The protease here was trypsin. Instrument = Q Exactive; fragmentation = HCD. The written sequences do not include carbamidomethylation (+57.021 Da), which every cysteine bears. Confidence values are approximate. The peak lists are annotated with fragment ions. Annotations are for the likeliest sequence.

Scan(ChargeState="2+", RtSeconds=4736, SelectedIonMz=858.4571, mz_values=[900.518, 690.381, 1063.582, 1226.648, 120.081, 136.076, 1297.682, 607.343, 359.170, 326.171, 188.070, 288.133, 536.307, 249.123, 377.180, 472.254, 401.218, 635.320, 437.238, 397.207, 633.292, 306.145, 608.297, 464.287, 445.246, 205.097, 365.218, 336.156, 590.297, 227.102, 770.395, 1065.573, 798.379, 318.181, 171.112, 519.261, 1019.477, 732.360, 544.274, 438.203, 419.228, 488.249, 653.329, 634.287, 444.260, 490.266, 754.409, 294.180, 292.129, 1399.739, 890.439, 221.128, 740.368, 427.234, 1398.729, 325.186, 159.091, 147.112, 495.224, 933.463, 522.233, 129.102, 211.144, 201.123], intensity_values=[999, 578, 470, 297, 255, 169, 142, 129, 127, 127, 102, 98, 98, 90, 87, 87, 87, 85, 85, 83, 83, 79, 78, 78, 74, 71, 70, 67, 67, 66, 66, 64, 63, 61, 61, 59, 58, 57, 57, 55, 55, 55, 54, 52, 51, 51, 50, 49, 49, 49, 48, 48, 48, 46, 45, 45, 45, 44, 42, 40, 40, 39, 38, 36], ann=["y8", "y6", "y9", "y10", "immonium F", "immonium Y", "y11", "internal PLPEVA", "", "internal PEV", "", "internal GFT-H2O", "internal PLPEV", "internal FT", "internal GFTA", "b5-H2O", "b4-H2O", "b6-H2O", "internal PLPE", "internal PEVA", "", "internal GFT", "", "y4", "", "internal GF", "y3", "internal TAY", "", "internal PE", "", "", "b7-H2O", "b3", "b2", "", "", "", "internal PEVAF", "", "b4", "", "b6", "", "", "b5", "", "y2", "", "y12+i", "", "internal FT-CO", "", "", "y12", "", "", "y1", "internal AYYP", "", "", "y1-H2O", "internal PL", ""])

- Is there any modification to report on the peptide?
  No, there is none to report.

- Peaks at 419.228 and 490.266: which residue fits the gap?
  The two peaks differ by 71.038; this matches alanine (A), residue mass 71.037.

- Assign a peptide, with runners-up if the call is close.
  1. LGFTAYYPLPEVAFK	almost certain, 99%

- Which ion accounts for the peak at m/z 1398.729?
  m/z 1398.729, ion y12, the last 12 residues (TAYYPLPEVAFK), charge 1+.

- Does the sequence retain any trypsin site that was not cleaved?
  Missed sites: 0.

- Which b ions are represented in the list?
  b2, b3, b4, b5 and b6.